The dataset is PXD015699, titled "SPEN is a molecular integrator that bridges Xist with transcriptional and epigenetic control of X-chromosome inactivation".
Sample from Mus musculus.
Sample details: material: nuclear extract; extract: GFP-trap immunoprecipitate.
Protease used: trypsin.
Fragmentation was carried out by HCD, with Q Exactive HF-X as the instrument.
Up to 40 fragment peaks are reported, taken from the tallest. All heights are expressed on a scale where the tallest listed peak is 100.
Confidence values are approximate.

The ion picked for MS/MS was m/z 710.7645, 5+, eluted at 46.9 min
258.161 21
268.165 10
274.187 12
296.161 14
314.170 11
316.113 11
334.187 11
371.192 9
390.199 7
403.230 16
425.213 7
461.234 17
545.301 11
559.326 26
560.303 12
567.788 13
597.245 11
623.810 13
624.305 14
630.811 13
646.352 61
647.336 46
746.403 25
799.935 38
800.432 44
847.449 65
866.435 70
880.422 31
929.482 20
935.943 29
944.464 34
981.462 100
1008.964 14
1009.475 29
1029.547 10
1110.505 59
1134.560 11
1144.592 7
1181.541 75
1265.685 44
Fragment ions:
390.199 y3
461.234 y4
560.303 y5
647.336 y6
746.403 y7
847.449 y8
1265.685 y12
799.935 y15++
929.482 y17++
1029.547 y19++
1144.592 y21++
1134.560 b10
567.788 b10++
258.161 a2
334.187 int(PHV)
800.432 y15++ iso1
Putative peptide: WVDHKPASNVQTETVMQPHVPHAITVSVANEK
Probability: 90%
PTMs: none; Formula: C156H245N45O48S; Calculated monoisotopic mass: 3548.7834 Da; Precursor mass error: +0.8 ppm; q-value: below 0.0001; Precursor neutral mass: 3548.786 Da